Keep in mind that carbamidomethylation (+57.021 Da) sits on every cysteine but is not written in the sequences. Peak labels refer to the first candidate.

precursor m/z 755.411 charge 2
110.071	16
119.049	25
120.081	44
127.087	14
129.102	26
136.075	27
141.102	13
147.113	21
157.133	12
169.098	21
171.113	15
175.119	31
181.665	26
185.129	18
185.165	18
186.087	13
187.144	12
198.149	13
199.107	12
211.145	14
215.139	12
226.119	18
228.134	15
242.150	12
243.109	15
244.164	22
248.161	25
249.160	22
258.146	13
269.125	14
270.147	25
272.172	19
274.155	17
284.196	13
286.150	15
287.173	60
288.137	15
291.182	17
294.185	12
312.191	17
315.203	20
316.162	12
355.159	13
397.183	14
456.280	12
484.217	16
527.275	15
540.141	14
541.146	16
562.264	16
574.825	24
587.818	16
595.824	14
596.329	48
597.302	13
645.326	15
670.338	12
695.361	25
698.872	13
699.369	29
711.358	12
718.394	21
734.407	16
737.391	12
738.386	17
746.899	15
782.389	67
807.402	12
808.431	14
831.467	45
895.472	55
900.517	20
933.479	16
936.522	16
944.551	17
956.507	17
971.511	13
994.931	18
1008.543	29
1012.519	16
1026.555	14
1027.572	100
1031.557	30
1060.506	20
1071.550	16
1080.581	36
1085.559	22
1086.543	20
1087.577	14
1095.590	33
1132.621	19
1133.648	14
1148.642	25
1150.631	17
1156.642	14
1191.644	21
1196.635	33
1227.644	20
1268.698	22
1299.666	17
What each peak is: 147.113 (y1), 248.161 (y2), 956.507 (y8), 1085.559 (y9), 1299.666 (y11), 698.872 (y12^2), 211.145 (b2), 312.191 (b3), 1026.555 (b9), 129.102 (y1-H2O), 294.185 (b3-H2O), 1008.543 (b9-H2O), 284.196 (a3), 746.899 (p-NH3^2), 110.071 (Imm-H)
Best candidate: LPTIETIEEHVTK, probability 0.90
Calculated mass: 1508.8086 Da
Share of listed intensity explained: 13%
Source protein: Methoxy mycolic acid synthase MmaA3 (mmaA3, P0CH91)
Protein positions: 211-223
Organism: Mycobacterium tuberculosis
Precursor neutral mass: 1508.807 Da

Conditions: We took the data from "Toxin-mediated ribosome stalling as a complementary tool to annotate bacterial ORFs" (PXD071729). The sample was taken from Mycobacterium tuberculosis H37Rv. Peptides were produced with trypsin as the protease. Instrument for these spectra: Orbitrap Eclipse.